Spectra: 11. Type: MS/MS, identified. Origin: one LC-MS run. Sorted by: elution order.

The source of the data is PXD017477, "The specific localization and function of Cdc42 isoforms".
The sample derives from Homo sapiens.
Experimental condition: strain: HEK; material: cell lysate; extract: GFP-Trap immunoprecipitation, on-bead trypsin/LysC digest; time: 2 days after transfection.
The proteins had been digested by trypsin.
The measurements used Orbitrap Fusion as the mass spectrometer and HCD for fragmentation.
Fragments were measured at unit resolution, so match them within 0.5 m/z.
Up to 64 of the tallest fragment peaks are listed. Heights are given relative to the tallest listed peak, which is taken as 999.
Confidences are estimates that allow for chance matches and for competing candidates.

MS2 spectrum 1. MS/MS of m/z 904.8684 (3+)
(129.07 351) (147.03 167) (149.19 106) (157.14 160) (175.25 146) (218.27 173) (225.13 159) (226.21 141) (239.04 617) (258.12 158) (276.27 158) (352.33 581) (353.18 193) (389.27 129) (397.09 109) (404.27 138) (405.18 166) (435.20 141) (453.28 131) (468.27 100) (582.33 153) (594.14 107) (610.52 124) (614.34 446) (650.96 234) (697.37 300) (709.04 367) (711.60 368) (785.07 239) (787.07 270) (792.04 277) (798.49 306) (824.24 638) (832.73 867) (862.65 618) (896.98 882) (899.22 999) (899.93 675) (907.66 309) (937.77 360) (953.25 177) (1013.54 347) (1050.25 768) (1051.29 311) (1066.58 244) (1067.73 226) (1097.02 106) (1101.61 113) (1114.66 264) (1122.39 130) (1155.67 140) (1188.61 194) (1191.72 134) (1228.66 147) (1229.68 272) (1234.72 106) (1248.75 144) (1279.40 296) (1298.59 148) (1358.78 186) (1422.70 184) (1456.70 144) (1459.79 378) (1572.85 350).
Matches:
1. RPAVASARPSILPSKDVKPKPIADAK (0.90)
PTMs: none | Stretches of unproven order: R1-S6, A7-R8, P9-L12, P13-D16, V17-K18, P19-K20, P21-I22, A23-D24
Annotation: {"129.07": "a1 or y1-H2O", "147.03": "y1", "218.27": "y2", "404.27": "y4", "405.18": "b8²⁺", "582.33": "b6", "610.52": "b12²⁺", "614.34": "y6", "824.24": "b16²⁺", "832.73": "b24³⁺", "899.22": "p-H2O³⁺", "937.77": "b18²⁺", "1050.25": "b20²⁺", "1066.58": "y10", "1155.67": "b22²⁺", "1191.72": "a12"}

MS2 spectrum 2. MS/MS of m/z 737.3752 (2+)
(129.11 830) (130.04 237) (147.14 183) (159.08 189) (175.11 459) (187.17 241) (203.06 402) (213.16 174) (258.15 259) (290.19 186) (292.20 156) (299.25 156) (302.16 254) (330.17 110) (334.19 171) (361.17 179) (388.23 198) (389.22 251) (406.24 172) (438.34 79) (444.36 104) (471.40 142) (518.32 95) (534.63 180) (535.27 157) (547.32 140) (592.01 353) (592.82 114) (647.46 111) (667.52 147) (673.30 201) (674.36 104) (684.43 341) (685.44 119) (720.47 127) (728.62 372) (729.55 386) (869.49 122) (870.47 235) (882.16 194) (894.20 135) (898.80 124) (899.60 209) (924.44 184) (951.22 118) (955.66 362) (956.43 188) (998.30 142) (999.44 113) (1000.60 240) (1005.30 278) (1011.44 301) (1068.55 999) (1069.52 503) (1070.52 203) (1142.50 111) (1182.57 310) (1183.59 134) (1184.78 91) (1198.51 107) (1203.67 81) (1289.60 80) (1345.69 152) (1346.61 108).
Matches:
1. KYNPTWHCIVGR (0.90)
Annotation: {"159.08": "immonium W", "175.11": "y1", "292.20": "b2", "388.23": "b3-H2O", "389.22": "b3-NH3", "406.24": "b3", "444.36": "y4", "547.32": "y5", "592.01": "y10²⁺", "673.30": "y11²⁺", "684.43": "y6", "685.44": "y6 iso1", "728.62": "p-H2O²⁺", "870.47": "y7", "1068.55": "y9", "1069.52": "y9 iso1", "1182.57": "y10", "1183.59": "y10 iso1", "1345.69": "y11", "1346.61": "y11 iso1"}

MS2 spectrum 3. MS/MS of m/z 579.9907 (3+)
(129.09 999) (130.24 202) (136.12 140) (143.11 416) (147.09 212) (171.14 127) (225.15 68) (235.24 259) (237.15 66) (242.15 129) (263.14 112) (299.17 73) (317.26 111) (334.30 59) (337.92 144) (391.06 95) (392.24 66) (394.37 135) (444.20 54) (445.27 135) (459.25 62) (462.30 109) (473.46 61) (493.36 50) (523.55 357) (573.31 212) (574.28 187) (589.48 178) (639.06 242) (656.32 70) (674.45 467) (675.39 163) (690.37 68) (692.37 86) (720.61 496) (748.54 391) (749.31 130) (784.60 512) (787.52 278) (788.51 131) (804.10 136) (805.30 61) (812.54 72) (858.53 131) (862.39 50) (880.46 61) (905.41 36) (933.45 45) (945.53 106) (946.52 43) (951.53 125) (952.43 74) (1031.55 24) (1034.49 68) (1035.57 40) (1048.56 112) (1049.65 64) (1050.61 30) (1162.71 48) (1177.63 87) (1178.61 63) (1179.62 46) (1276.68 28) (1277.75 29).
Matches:
1. AVKYVECSALTQKGLK (0.90)
Annotation: {"129.09": "y1-H2O", "136.12": "immonium Y", "143.11": "a2", "147.09": "y1", "171.14": "b2", "242.15": "y2-H2O", "317.26": "y3", "337.92": "y6²⁺", "394.37": "y7²⁺", "444.20": "b4-H2O", "445.27": "y4", "462.30": "b4", "473.46": "y9²⁺", "523.55": "y14³⁺", "573.31": "y5", "589.48": "y11²⁺", "639.06": "y12²⁺", "656.32": "y6-H2O", "674.45": "y6", "675.39": "y6 iso1", "690.37": "b6", "720.61": "y13²⁺", "784.60": "y14²⁺", "787.52": "y7", "788.51": "y7 iso1", "858.53": "y8", "862.39": "b8-H2O", "880.46": "b8", "933.45": "b9-H2O", "945.53": "y9", "946.52": "y9 iso1", "951.53": "b9", "952.43": "b9 iso1", "1031.55": "y10-NH3", "1048.56": "y10", "1049.65": "y10 iso1", "1177.63": "y11", "1178.61": "y11 iso1", "1276.68": "y12"}

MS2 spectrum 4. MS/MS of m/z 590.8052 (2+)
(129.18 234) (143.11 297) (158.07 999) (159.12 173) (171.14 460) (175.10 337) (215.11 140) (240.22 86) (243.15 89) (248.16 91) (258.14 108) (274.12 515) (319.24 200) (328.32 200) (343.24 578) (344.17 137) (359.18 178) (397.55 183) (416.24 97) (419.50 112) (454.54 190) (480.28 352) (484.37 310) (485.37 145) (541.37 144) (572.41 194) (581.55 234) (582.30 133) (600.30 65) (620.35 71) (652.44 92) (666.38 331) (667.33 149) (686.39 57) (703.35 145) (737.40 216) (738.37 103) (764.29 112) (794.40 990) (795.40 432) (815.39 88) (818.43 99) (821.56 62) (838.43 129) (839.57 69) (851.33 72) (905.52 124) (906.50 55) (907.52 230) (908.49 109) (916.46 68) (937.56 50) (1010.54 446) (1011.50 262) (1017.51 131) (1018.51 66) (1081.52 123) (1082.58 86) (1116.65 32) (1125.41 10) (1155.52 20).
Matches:
1. VACIGAWHPAR (0.90)
Annotation: {"143.11": "a2", "158.07": "y1-NH3", "159.12": "immonium W", "171.14": "b2", "175.10": "y1", "274.12": "b3", "343.24": "y3", "359.18": "a4", "416.24": "a5", "454.54": "y8²⁺", "480.28": "y4", "541.37": "y10²⁺", "666.38": "y5", "667.33": "y5 iso1", "737.40": "y6", "738.37": "y6 iso1", "794.40": "y7", "795.40": "y7 iso1", "838.43": "b8", "839.57": "b8 iso1", "907.52": "y8", "908.49": "y8 iso1", "1010.54": "y9", "1011.50": "y9 iso1", "1081.52": "y10", "1082.58": "y10 iso1"}

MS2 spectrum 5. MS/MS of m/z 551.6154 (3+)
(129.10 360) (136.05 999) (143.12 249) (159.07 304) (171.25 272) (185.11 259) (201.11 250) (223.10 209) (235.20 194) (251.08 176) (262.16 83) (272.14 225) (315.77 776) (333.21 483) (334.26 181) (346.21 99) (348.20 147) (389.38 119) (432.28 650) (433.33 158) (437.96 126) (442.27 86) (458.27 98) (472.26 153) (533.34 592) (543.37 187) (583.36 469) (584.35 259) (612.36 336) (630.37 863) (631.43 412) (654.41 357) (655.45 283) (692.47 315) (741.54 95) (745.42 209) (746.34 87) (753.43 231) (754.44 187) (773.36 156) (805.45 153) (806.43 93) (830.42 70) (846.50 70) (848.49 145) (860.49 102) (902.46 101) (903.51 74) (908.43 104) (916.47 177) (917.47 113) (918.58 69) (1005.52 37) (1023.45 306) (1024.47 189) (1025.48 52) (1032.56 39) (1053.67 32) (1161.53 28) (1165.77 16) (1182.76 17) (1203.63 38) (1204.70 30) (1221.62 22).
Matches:
1. YSLKEALCDPTVASR (0.90)
Annotation: {"136.05": "immonium Y", "223.10": "a2", "251.08": "b2", "262.16": "y2", "315.77": "y6²⁺", "333.21": "y3", "346.21": "b3-H2O", "432.28": "y4", "433.33": "y4 iso1", "472.26": "y9-H2O²⁺", "533.34": "y5", "612.36": "y6-H2O", "630.37": "y6", "631.43": "y6 iso1", "692.47": "b6", "745.42": "y7 or y14²⁺", "805.45": "b7", "806.43": "b7 iso1", "830.42": "y8-H2O", "848.49": "y8", "908.43": "b8", "1005.52": "b9-H2O", "1023.45": "b9", "1024.47": "b9 iso1", "1032.56": "y10", "1161.53": "y11", "1203.63": "b11-H2O", "1204.70": "b11-H2O iso1", "1221.62": "b11"}

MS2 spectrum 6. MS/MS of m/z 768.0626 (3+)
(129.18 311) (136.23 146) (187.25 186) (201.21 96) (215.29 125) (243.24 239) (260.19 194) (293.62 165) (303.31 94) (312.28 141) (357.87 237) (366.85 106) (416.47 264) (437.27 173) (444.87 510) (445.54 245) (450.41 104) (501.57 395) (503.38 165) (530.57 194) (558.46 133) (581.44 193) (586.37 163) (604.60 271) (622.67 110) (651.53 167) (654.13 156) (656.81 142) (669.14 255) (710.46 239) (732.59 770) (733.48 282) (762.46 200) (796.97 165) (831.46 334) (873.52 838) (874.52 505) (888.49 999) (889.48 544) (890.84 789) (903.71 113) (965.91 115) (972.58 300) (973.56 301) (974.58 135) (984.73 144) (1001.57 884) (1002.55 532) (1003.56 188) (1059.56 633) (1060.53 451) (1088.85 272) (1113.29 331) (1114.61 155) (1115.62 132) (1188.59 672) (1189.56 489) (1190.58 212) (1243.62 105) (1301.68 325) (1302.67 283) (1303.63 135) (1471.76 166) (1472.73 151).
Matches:
1. RGSCVTQVGLLESVYEMFRK (0.90)
Annotation: {"129.18": "a1 or y1-H2O", "136.23": "immonium Y", "303.31": "y2", "366.85": "b7²⁺", "416.47": "b8²⁺", "437.27": "y6²⁺", "444.87": "b9²⁺", "450.41": "y3", "501.57": "b10²⁺", "503.38": "b5", "530.57": "y8²⁺", "581.44": "y4", "586.37": "b6-H2O", "622.67": "b12²⁺", "651.53": "y10²⁺", "710.46": "y5", "762.46": "p-H2O³⁺", "796.97": "b15²⁺", "831.46": "b8", "873.52": "y6", "874.52": "y6 iso1", "888.49": "b9", "889.48": "b9 iso1", "972.58": "y7", "1001.57": "b10 or y17²⁺", "1059.56": "y8", "1060.53": "y8 iso1", "1114.61": "b11", "1115.62": "b11 iso1", "1188.59": "y9", "1189.56": "y9 iso1", "1243.62": "b12", "1301.68": "y10", "1302.67": "y10 iso1", "1471.76": "y12", "1472.73": "y12 iso1"}

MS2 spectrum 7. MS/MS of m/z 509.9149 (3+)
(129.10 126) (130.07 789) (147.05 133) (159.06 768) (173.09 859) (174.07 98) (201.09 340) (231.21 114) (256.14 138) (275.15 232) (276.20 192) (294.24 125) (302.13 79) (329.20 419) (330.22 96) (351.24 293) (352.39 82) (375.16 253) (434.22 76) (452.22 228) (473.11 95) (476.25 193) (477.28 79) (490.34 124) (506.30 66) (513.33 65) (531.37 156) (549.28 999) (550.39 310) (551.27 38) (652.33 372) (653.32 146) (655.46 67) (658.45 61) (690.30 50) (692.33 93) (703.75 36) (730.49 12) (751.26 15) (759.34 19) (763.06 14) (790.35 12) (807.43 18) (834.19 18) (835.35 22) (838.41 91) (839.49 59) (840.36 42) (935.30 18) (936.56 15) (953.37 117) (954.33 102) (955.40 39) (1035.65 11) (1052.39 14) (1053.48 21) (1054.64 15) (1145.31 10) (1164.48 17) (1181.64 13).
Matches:
1. SIQFVDWCPTGFK (0.90)
Annotation: {"129.10": "y1-H2O", "130.07": "y1-NH3", "147.05": "y1", "159.06": "immonium W", "173.09": "a2", "201.09": "b2", "275.15": "y5²⁺", "294.24": "y2", "329.20": "b3", "351.24": "y3", "352.39": "y3 iso1", "434.22": "y4-H2O", "452.22": "y4", "476.25": "b4", "490.34": "b8²⁺", "531.37": "y5-H2O", "549.28": "y5", "550.39": "y5 iso1", "652.33": "y6", "653.32": "y6 iso1", "655.46": "y11-H2O²⁺", "690.30": "b6", "838.41": "y7", "839.49": "y7 iso1", "953.37": "y8", "1052.39": "y9"}

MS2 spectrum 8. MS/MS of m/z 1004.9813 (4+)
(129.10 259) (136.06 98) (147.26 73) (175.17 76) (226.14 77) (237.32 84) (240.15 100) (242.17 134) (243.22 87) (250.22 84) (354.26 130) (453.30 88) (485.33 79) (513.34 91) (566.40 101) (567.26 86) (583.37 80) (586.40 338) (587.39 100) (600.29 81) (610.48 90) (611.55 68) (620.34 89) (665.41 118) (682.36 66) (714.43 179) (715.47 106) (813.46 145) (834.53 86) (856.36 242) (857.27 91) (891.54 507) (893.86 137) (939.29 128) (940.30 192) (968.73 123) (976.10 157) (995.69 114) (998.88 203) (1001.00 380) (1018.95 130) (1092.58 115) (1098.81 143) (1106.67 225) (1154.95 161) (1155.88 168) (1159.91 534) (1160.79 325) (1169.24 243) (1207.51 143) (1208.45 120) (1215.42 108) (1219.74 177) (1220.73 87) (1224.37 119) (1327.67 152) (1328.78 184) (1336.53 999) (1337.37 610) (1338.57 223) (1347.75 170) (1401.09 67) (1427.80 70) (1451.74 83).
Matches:
1. FDLHSSSHIDTLLEREDVTLKELMDEEDVLQECK (0.90)
Annotation: {"129.10": "y1-H2O", "147.26": "y1", "250.22": "y2", "485.33": "a4", "513.34": "b4", "600.29": "b5", "620.34": "y5", "813.46": "b21³⁺", "834.53": "y7", "856.36": "b22³⁺", "976.10": "b25³⁺", "998.88": "b17²⁺ or y25³⁺", "1018.95": "b26³⁺", "1092.58": "y9", "1098.81": "b19²⁺", "1154.95": "b20²⁺", "1169.24": "y30³⁺", "1207.51": "y10", "1208.45": "y10 iso1", "1451.74": "y12"}

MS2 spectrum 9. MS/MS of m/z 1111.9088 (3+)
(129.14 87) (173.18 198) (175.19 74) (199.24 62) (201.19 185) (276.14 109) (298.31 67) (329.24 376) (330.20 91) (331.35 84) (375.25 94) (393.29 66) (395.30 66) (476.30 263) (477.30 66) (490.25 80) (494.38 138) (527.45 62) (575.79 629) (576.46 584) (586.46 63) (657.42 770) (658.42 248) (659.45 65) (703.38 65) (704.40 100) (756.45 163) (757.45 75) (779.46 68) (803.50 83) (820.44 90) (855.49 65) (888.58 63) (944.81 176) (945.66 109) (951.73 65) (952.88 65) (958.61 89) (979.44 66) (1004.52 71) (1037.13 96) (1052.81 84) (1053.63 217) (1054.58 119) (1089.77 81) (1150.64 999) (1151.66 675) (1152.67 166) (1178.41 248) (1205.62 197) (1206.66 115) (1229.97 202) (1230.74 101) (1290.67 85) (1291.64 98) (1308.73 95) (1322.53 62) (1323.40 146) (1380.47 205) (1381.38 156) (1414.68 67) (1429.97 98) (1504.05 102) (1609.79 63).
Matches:
1. SIQFVDWCPTGFKVGINYQPPTVVPGGDLAK (0.90)
Annotation: {"129.14": "y1-H2O", "173.18": "a2", "201.19": "b2", "329.24": "b3", "476.30": "b4", "477.30": "b4 iso1", "490.25": "b8²⁺", "527.45": "y11²⁺", "575.79": "y12²⁺", "657.42": "y7", "658.42": "y7 iso1", "756.45": "y8", "757.45": "y8 iso1", "820.44": "y24³⁺", "855.49": "y9", "979.44": "b8", "1053.63": "y11", "1054.58": "y11 iso1", "1150.64": "y12", "1151.66": "y12 iso1", "1178.41": "y23²⁺", "1229.97": "y24²⁺", "1322.53": "y25²⁺", "1380.47": "y26²⁺", "1429.97": "y27²⁺"}

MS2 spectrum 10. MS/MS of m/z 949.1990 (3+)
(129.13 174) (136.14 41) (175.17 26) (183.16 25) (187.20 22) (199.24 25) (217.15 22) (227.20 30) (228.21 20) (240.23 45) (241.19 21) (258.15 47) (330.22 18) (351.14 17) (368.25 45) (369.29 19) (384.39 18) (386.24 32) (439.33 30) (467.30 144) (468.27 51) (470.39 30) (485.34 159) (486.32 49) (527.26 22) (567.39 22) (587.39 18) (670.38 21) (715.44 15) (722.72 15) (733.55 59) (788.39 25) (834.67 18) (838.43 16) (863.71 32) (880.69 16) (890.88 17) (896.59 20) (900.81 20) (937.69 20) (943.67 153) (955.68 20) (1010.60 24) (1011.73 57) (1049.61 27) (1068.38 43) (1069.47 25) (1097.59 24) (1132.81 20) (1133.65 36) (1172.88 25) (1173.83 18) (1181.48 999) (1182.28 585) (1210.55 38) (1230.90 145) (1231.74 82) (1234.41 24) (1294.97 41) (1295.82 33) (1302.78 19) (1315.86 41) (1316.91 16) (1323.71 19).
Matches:
1. EQKVPEILQLSDALRDNILPELGVR (0.99)
PTMs: none | Stretches of unproven order: E1-Q2, Q9-D12, A13-D16, P20-V24
Annotation: {"175.17": "y1", "240.23": "b2-H2O", "258.15": "b2", "368.25": "b3-H2O", "386.24": "b3", "467.30": "b4-H2O", "485.34": "b4", "486.32": "b4 iso1", "670.38": "y6", "733.55": "y13²⁺", "896.59": "y8", "937.69": "b8", "943.67": "p-H2O³⁺", "1010.60": "y9", "1011.73": "y18²⁺", "1068.38": "y19²⁺", "1132.81": "y20²⁺", "1181.48": "y21²⁺", "1230.90": "y22²⁺", "1294.97": "y23²⁺"}

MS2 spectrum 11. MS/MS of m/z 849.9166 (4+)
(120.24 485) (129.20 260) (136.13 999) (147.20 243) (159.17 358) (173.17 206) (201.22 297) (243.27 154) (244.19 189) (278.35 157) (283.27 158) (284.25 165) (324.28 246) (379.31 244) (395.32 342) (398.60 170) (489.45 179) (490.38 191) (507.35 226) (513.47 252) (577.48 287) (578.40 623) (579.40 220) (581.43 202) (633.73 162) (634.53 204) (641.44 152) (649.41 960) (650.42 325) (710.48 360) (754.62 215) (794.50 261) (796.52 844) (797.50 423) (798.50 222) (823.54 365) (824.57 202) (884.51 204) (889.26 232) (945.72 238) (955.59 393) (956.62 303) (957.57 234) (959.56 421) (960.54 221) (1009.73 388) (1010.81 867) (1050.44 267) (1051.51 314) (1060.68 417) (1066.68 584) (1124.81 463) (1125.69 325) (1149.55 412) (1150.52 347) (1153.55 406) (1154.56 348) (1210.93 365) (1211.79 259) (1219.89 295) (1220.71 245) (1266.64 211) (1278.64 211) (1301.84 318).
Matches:
1. SVHAWEISDQLLQIRQDVESCYFAAQTMK (0.90)
Annotation: {"120.24": "immonium F", "129.20": "y1-H2O", "136.13": "immonium Y", "147.20": "y1", "159.17": "immonium W", "278.35": "y2", "324.28": "b3", "379.31": "y3", "395.32": "b4", "490.38": "y4-NH3", "507.35": "y4", "513.47": "b9²⁺", "577.48": "b10²⁺", "578.40": "y5", "579.40": "y5 iso1", "581.43": "b5", "649.41": "y6", "650.42": "y6 iso1", "710.48": "b6", "754.62": "b13²⁺", "796.52": "y7", "797.50": "y7 iso1", "823.54": "b7", "824.57": "b7 iso1", "889.26": "b15²⁺ or y15²⁺", "945.72": "y16²⁺", "959.56": "y8", "960.54": "y8 iso1", "1009.73": "y17²⁺", "1010.81": "b17²⁺", "1124.81": "b19²⁺", "1149.55": "y10", "1150.52": "y10 iso1", "1153.55": "b10", "1154.56": "b10 iso1", "1219.89": "b21²⁺", "1266.64": "b11", "1278.64": "y11"}